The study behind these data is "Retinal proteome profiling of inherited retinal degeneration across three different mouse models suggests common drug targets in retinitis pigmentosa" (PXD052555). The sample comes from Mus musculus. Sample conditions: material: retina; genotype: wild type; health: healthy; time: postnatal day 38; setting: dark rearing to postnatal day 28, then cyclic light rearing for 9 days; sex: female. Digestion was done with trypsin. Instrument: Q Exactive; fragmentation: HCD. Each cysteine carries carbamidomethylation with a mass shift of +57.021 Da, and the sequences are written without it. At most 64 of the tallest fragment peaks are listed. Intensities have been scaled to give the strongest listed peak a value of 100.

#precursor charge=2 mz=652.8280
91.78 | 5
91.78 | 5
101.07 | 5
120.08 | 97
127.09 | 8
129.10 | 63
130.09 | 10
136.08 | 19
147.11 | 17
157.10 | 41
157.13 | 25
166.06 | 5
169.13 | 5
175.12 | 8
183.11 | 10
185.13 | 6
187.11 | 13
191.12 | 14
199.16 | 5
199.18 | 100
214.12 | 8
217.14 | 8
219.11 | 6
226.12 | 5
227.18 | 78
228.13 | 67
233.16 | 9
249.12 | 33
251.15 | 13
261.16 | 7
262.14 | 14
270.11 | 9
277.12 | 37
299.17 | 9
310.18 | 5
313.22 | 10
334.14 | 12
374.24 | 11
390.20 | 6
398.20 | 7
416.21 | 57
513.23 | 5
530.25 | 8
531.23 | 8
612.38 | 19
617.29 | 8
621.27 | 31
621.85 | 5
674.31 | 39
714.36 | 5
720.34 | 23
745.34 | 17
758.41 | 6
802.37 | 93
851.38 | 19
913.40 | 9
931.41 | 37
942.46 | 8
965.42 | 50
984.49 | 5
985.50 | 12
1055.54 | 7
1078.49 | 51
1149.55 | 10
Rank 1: LLFEGAGSNPGDK
Confidence in the match: 0.99
Modified residues: none | Molecular formula: C57H89N15O20 | Calculated monoisotopic mass: 1303.6408 Da | Share of listed intensity explained: 63% | Protein's organism: Mus musculus | Observed mass: 1303.641 Da
Annotated peaks:
| m/z | ion |
|---|---|
| 199.18 | a_2 |
| 120.08 | imm F |
| 802.37 | y_9 |
| 227.18 | b_2 |
| 129.10 | y_1-H2O |
| 416.21 | y_4 |
| 1078.49 | y_11 |
| 674.31 | y_7 |
| 931.41 | y_10 |
| 277.12 | int. FE |
| 249.12 | int. FE-CO |
| 147.11 | y_1 |
| 745.34 | y_8 |
| 262.14 | y_2 |
| 334.14 | int. FEG |
| 374.24 | b_3 |
| 130.09 | y_1-NH3 |
| 913.40 | y_10-H2O |
| 233.16 | int. LF-CO |
| 270.11 | int. PGD |
| 531.23 | y_11-NH3++ |
| 530.25 | y_5 |
| 617.29 | y_6 |
| 398.20 | y_4-H2O |
| 261.16 | int. LF |
| 390.20 | int. LFE |
| 513.23 | y_5-NH3 |